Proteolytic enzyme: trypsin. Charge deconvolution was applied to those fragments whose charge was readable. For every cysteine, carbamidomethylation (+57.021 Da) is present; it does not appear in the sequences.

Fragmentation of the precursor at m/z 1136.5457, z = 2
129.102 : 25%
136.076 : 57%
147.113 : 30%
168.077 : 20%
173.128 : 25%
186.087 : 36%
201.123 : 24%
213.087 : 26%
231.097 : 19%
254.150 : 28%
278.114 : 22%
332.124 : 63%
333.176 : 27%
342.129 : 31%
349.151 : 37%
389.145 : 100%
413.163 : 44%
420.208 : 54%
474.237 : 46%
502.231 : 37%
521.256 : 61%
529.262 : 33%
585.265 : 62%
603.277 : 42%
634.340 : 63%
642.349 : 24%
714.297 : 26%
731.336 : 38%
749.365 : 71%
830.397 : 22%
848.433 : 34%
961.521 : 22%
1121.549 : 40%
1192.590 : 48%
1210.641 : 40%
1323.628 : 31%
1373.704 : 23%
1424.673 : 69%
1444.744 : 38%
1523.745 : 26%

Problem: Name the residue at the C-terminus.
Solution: K = lysine.

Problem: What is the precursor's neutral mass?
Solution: 2271.077 Da, the result of (m/z minus 1.00728) times 2.

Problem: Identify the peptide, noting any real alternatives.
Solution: QGYGLTEVTMACLVDLTSGEK
How sure: firm

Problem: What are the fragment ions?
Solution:
| m/z | ion |
|---|---|
| 129.10 | y1-18 |
| 136.08 | imm. Y |
| 147.11 | y1 |
| 168.08 | b2-18 |
| 173.13 | int(VT-28) |
| 186.09 | b2 |
| 201.12 | int(VT) |
| 213.09 | int(TE-18) |
| 231.10 | int(TE) |
| 278.11 | int(GYG) |
| 332.12 | b3-17 |
| 333.18 | y3 |
| 349.15 | b3 |
| 389.15 | b4-17 |
| 420.21 | y4 |
| 502.23 | b5-17 |
| 521.26 | y5 |
| 603.28 | b6-17 |
| 634.34 | y6 |
| 731.34 | b7-18 |
| 749.37 | y7 |
| 830.40 | b8-18 |
| 848.43 | y8 |
| 961.52 | y9 |
| 1121.55 | y10 |
| 1192.59 | y11 |
| 1323.63 | y12 |

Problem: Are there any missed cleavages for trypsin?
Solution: None.

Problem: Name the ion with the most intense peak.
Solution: m/z 389.145 is due to b4-17, that is, the first 4 residues (QGYG), charge 1+ after loss of ammonia.